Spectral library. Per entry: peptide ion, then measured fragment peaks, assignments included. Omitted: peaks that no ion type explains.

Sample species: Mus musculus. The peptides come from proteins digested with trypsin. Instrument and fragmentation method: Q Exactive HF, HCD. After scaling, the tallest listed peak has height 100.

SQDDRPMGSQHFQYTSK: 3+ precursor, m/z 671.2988
    mz:120.081 ab:29 imm F
    mz:129.102 ab:100 y1-H2O
    mz:130.086 ab:58 y1-NH3
    mz:136.075 ab:26 imm Y
    mz:147.112 ab:69 y1
    mz:199.070 ab:8 b2-NH3
    mz:216.097 ab:41 b2
    mz:216.133 ab:25 y2-H2O
    mz:234.144 ab:58 y2
    mz:335.190 ab:33 y3
    mz:455.720 ab:25 y7 2+
    mz:498.254 ab:24 y4
    mz:602.251 ab:15 b5
    mz:609.289 ab:8 y5-NH3
    mz:620.260 ab:27 b11 2+
    mz:626.314 ab:20 y5
    mz:693.792 ab:22 b12 2+
    mz:749.317 ab:8 b13-NH3 2+
    mz:755.372 ab:5 y6-H2O
    mz:757.829 ab:30 b13 2+
    mz:773.375 ab:47 y6
    mz:783.872 ab:5 y13 2+
    mz:839.363 ab:16 b14 2+
    mz:887.366 ab:20 b8
    mz:890.389 ab:6 y15-NH3 2+
    mz:898.893 ab:8 y15 2+
    mz:910.434 ab:9 y7
    mz:974.398 ab:15 b9
    mz:1102.451 ab:73 b10
    mz:1239.503 ab:9 b11
Match confidence: 0.99

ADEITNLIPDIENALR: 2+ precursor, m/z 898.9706
    mz:175.118 ab:19 y1
    mz:187.070 ab:20 b2
    mz:215.139 ab:7 int IT
    mz:216.097 ab:7 int TN
    mz:316.112 ab:21 b3
    mz:329.182 ab:7 int ITN
    mz:473.281 ab:6 y4
    mz:715.403 ab:26 y6
    mz:757.363 ab:8 b7
    mz:927.484 ab:100 y8
    mz:1040.563 ab:30 y9
    mz:1153.653 ab:9 y10
    mz:1267.711 ab:5 y11
    mz:1368.729 ab:10 y12
Match confidence: 0.99

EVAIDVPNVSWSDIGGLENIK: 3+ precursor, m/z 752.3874
    mz:129.102 ab:15 y1-H2O
    mz:130.086 ab:12 y1-NH3
    mz:143.118 ab:6 int VA-CO
    mz:147.112 ab:20 y1
    mz:157.134 ab:14 int AI-CO
    mz:159.091 ab:94 imm W
    mz:171.112 ab:9 int VA
    mz:184.107 ab:7 int PN-CO
    mz:185.128 ab:11 int AI
    mz:187.108 ab:9 int VS
    mz:200.139 ab:7 int NI-CO
    mz:201.123 ab:66 a2
    mz:211.107 ab:9 b2-H2O
    mz:212.102 ab:65 int PN
    mz:215.103 ab:4 int DV
    mz:226.082 ab:5 int EN-H2O
    mz:228.133 ab:13 int NI
    mz:229.117 ab:39 b2
    mz:243.133 ab:6 int LE
    mz:244.091 ab:10 int EN
    mz:246.122 ab:13 int SW-CO
    mz:260.196 ab:13 y2
    mz:274.118 ab:17 int SW
    mz:282.144 ab:16 b3-H2O
    mz:300.154 ab:61 b3
    mz:311.170 ab:39 int VPN
    mz:328.189 ab:5 y6-H2O 2+
    mz:357.214 ab:8 y3-NH3
    mz:374.238 ab:26 y3
    mz:389.145 ab:6 int WSD
    mz:395.226 ab:14 b4-H2O
    mz:398.203 ab:21 int PNVS
    mz:399.222 ab:15 int VAID
    mz:413.239 ab:4 b4
    mz:414.197 ab:5 int GLEN
    mz:426.197 ab:6 int DVPN
    mz:485.273 ab:4 y4-H2O
    mz:503.282 ab:18 y4
    mz:510.254 ab:25 b5-H2O
    mz:528.264 ab:20 b5
    mz:599.338 ab:6 y5-NH3
    mz:609.322 ab:7 b6-H2O
    mz:616.362 ab:6 y5
    mz:627.333 ab:25 b6
    mz:671.315 ab:4 int PNVSWS
    mz:673.387 ab:26 y6
    mz:713.383 ab:5 y7-NH3
    mz:730.407 ab:100 y7
    mz:838.423 ab:8 b8
    mz:843.490 ab:32 y8
    mz:937.494 ab:4 b9
    mz:958.518 ab:26 y9
    mz:1024.520 ab:4 b10
    mz:1028.529 ab:4 y10-NH3
    mz:1045.551 ab:43 y10
    mz:1231.632 ab:18 y11
    mz:1318.661 ab:20 y12
Match confidence: 0.99

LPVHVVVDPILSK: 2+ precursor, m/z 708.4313
    mz:129.102 ab:100 y1-H2O
    mz:130.086 ab:29 y1-NH3
    mz:147.112 ab:58 y1
    mz:169.133 ab:13 int PV-CO
    mz:173.128 ab:6 int LS-CO
    mz:183.148 ab:50 a2
    mz:185.091 ab:7 int DP-CO
    mz:197.127 ab:19 int PV
    mz:201.123 ab:8 int LS
    mz:209.138 ab:34 int VH-CO
    mz:211.144 ab:50 b2
    mz:213.085 ab:6 int DP
    mz:216.133 ab:8 y2-H2O
    mz:234.144 ab:73 y2
    mz:237.134 ab:51 int VH
    mz:292.202 ab:8 b3-H2O
    mz:324.227 ab:20 int PIL
    mz:334.185 ab:30 int PVH
    mz:347.229 ab:52 y3
    mz:419.275 ab:12 a4
    mz:433.252 ab:9 int PVHV
    mz:447.269 ab:34 b4
    mz:518.342 ab:10 a5
    mz:546.338 ab:34 b5
    mz:553.831 ab:11 y10 2+
    mz:557.365 ab:81 y5
    mz:645.402 ab:8 b6
    mz:672.390 ab:9 y6
    mz:744.472 ab:10 b7
    mz:771.461 ab:9 y7
    mz:859.504 ab:51 b8
    mz:870.521 ab:44 y8
    mz:956.555 ab:7 b9
    mz:969.595 ab:42 y9
    mz:1106.664 ab:9 y10
    mz:1205.724 ab:8 y11
Match confidence: 0.99